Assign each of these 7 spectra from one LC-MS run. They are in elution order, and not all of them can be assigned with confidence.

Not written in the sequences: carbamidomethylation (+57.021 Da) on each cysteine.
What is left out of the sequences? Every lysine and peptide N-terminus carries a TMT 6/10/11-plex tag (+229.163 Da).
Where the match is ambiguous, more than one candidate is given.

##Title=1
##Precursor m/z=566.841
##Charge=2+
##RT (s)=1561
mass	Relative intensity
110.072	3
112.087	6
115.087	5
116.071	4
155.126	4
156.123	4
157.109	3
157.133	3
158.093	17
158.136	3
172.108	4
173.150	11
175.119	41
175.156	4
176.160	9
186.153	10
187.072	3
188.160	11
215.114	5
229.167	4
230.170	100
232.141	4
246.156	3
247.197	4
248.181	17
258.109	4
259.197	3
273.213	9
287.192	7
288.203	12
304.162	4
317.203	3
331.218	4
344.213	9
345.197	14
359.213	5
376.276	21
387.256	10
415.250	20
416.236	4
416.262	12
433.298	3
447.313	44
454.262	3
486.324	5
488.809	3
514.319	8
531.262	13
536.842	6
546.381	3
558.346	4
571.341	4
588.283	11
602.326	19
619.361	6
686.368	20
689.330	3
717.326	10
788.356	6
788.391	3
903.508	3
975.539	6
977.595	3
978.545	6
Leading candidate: GGAVGDAK (highly likely, 95%)
Formula: C43[13C]8H87N11[15N]2O15 | Protein: Adenylyl cyclase-associated protein (EMIHUDRAFT_466266, R1CZS5) | Precursor neutral mass: 1131.667 Da | Stretches of unproven order: none
Matched peaks: 230.170 = whole tag | 259.197 = a1 | 287.192 = b1 | 344.213 = b2 | 376.276 = y1 | 387.256 = a3 | 415.250 = b3 | 447.313 = y2 | 486.324 = a4 | 514.319 = b4 | 571.341 = b5 | 619.361 = y4 | 686.368 = b6

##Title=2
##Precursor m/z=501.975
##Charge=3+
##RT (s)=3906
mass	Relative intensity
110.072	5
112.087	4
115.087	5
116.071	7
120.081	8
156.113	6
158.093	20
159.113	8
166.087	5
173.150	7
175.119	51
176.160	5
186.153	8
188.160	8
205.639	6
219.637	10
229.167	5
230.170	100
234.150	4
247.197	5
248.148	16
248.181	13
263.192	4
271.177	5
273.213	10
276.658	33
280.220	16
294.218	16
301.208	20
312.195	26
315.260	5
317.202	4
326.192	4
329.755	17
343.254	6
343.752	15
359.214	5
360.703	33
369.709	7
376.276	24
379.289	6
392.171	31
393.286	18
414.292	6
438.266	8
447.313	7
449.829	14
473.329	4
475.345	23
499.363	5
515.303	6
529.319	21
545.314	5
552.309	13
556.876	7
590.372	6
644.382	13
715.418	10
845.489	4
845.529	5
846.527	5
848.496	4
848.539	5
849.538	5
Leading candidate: KVVLVDGCR (highly likely, 90%)
Formula: C60[13C]8H120N16[15N]2O17S | Precursor neutral mass: 1502.903 Da | Stretches of unproven order: G7-C8
Matched peaks: 112.087 = immonium R-NH3 | 158.093 = y1-NH3 | 175.119 = y1 | 230.170 = whole tag | 294.218 = b1²⁺ | 343.752 = b2²⁺ | 392.171 = y3 | 393.286 = b3²⁺ | 449.829 = b4²⁺ | 499.363 = b5²⁺ | 556.876 = b6²⁺

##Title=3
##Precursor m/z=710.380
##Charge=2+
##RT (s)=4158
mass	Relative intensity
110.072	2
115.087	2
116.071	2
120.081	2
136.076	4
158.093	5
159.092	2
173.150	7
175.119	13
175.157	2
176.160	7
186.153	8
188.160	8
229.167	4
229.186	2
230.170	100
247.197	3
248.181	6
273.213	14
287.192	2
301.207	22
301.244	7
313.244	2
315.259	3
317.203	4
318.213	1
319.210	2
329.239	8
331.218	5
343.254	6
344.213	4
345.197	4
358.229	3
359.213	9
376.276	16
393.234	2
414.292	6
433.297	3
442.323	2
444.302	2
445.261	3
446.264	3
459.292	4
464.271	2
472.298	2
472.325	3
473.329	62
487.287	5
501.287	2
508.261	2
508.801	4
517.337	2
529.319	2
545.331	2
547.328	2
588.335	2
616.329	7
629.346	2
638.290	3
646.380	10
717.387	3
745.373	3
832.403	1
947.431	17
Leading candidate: AWEESDPK (highly likely, 90%)
Formula: C58[13C]8H100N12[15N]2O20 | Precursor neutral mass: 1418.745 Da | Stretches of unproven order: none
Matched peaks: 159.092 = immonium W | 230.170 = whole tag | 273.213 = a1 | 301.207 = b1 | 376.276 = y1 | 459.292 = a2 | 473.329 = y2 | 487.287 = b2 | 588.335 = a3 | 616.329 = b3 | 745.373 = b4 | 832.403 = b5 | 947.431 = b6

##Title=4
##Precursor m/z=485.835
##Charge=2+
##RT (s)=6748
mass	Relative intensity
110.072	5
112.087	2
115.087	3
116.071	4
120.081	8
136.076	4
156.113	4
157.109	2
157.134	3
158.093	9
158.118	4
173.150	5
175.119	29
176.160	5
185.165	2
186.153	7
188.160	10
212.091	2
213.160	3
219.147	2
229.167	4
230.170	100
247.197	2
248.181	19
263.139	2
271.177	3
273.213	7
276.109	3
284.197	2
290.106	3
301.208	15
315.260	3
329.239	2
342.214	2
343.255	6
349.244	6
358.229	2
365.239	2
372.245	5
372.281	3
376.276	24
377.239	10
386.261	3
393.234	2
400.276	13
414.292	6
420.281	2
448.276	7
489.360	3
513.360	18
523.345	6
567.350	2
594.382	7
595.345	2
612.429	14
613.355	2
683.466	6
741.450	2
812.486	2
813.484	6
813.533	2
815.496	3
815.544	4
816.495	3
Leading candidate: AVLVALR (highly likely, 85%)
Formula: C42[13C]4H84N11[15N]O10 | Precursor neutral mass: 969.655 Da | Stretches of unproven order: none
Matched peaks: 112.087 = immonium R-NH3 | 157.109 = y1-H2O | 158.093 = y1-NH3 | 175.119 = y1 | 230.170 = whole tag | 271.177 = y2-NH3 | 273.213 = a1 | 284.197 = internal-LVA | 301.208 = b1 | 342.214 = y3-NH3 | 372.281 = a2 | 400.276 = b2 | 513.360 = b3 | 612.429 = b4 | 683.466 = b5

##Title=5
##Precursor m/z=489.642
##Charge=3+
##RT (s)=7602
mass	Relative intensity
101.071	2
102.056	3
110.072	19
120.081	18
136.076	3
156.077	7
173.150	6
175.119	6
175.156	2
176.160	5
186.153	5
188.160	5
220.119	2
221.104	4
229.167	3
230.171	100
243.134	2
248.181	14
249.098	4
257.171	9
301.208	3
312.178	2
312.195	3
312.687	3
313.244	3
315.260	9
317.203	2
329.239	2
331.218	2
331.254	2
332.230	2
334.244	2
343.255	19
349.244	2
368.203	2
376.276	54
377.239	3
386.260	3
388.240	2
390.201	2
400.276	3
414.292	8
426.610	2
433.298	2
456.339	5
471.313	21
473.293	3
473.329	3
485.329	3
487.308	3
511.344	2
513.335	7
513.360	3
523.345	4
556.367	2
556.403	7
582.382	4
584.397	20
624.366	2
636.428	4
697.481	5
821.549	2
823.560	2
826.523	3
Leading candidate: LAGLLEQHK (about even, 50%); or LAGLIEQHK (about even, 50%)
Precursor neutral mass: 1465.904 Da
Matched peaks under the best match: 101.071 = immonium Q | 102.056 = immonium E | 110.072 = immonium H | 230.171 = whole tag | 257.171 = y2²⁺ | 312.687 = y3-NH3²⁺ | 315.260 = a1 | 343.255 = b1 | 376.276 = y1 | 414.292 = b2 | 471.313 = b3 | 513.335 = y2 | 556.403 = a4 | 584.397 = b4 | 624.366 = y3-NH3 | 697.481 = b5 | 826.523 = b6

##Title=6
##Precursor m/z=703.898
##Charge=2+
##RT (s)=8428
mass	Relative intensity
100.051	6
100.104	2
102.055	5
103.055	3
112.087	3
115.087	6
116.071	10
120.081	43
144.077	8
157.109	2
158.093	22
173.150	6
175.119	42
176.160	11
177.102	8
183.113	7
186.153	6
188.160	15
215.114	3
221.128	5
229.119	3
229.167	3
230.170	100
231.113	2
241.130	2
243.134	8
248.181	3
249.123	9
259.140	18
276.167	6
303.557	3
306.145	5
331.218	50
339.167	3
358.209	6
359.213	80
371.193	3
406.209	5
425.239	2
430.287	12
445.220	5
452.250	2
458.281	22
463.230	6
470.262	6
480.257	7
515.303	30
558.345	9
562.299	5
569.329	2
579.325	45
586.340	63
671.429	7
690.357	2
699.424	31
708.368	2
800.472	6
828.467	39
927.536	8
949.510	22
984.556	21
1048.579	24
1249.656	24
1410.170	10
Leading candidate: DIGALEQYIR (highly likely, 90%)
Formula: C60[13C]4H104N15[15N]O19 | Precursor neutral mass: 1405.781 Da | Stretches of unproven order: D1-I2, Q7-I9
Matched peaks: 102.055 = immonium E | 112.087 = immonium R-NH3 | 157.109 = y1-H2O | 158.093 = y1-NH3 | 175.119 = y1 | 230.170 = whole tag | 371.193 = internal-LEQ | 430.287 = a2 | 458.281 = b2 | 515.303 = b3 | 558.345 = a4 | 562.299 = y4-NH3 | 579.325 = y4 | 586.340 = b4 | 671.429 = a5 | 690.357 = y5-H2O | 699.424 = b5 | 708.368 = y5 | 800.472 = a6 | 828.467 = b6 | 949.510 = y8

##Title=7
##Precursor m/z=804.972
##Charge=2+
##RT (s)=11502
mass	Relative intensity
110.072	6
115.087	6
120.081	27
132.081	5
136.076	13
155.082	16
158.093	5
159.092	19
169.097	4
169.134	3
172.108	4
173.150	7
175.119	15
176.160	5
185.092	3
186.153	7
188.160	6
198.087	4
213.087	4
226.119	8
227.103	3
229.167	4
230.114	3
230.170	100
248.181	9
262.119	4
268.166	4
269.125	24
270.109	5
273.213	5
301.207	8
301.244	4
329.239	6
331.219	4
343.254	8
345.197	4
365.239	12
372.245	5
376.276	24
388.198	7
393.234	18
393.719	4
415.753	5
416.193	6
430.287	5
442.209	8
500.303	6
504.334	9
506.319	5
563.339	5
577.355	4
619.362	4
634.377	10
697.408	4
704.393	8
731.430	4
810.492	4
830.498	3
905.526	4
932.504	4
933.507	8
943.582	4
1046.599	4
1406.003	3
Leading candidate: YLGPAVLLQSYR (highly likely, 90%)
Formula: C73[13C]4H122N17[15N]O19 | Protein: Succinate dehydrogenase [ubiquinone] iron-sulfur subunit, mitochondrial (EMIHUDRAFT_415062, R1F8P8) | Precursor neutral mass: 1607.929 Da | Stretches of unproven order: P4-A5, L8-Y11
Matched peaks: 136.076 = immonium Y | 158.093 = y1-NH3 | 175.119 = y1 | 230.170 = whole tag | 365.239 = a1 | 393.234 = b1 | 506.319 = b2 | 563.339 = b3 | 731.430 = b5 | 830.498 = b6 | 943.582 = b7 | 1046.599 = y9
Looks chimeric with: TFVGLTGLATDM[Oxidation]QTLDQK [z=3] - 376.276 = y1 | 504.334 = y2 | 577.355 = b3 | 619.362 = y3 | 634.377 = b4 | 905.526 = b7

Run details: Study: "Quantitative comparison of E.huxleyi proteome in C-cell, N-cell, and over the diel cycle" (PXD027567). In terms of species, the sample is from Emiliania huxleyi. The peptides result from digestion with trypsin. The spectra come from Q Exactive HF, and fragmentation was by HCD.